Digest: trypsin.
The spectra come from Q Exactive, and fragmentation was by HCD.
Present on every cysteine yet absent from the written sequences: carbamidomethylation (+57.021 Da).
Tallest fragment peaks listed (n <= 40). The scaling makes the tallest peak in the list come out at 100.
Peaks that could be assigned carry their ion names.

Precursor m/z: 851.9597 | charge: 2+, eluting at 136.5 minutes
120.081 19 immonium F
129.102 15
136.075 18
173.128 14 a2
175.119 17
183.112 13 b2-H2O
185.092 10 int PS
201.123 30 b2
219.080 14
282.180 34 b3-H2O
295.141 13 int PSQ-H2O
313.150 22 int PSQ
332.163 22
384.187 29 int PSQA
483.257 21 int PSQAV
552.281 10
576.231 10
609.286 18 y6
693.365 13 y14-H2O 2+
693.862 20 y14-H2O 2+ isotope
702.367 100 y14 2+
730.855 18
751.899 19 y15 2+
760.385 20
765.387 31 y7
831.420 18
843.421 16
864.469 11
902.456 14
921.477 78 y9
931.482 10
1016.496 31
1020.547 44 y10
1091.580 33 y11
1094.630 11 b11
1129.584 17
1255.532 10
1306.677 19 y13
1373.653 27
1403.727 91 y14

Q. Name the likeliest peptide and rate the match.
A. ISVPSQAVGVRPSASFT
Posterior probability: 99%

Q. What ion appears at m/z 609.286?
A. What appears at m/z 609.286 is y6, namely the last 6 residues (PSASFT), charge 1+.

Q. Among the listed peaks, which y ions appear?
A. y6, y7, y9, y10, y11, y13, y14 and y15.